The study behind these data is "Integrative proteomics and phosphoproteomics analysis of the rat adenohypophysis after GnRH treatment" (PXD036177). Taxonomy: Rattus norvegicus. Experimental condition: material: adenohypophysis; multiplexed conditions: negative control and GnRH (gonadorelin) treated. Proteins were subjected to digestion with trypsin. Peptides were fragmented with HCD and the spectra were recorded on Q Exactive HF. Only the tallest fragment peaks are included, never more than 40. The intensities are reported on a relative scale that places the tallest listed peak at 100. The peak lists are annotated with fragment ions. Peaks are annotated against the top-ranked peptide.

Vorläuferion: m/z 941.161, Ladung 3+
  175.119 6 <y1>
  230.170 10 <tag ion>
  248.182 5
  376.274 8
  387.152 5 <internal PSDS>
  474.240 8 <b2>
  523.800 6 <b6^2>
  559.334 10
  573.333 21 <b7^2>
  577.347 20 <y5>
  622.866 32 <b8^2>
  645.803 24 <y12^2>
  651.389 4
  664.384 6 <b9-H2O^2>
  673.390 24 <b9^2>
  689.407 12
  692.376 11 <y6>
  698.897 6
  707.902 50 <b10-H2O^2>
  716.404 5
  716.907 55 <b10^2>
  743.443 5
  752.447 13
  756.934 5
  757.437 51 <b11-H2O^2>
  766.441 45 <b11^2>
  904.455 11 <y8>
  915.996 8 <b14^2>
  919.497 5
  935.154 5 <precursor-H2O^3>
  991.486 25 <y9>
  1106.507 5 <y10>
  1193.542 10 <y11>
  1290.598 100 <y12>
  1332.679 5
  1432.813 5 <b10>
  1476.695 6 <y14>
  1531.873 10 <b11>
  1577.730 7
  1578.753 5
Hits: {"[TMT6plex]-EDK[TMT6plex]GTGVVTSVPSDSPDDFAALR": "99%"}
Mods: a TMT 6/10/11-plex tag on the N-terminus and a TMT 6/10/11-plex tag on K3
Molecular formula: C116[13C]8H199N29[15N]2O43
Intensity explained: 86%
Backbone bonds with an ion: 14 of 22
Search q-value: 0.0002
Observed mass: 2820.461 Da
Order taken from the database: E1-D2, K3-G6, P16-D17, F19-L22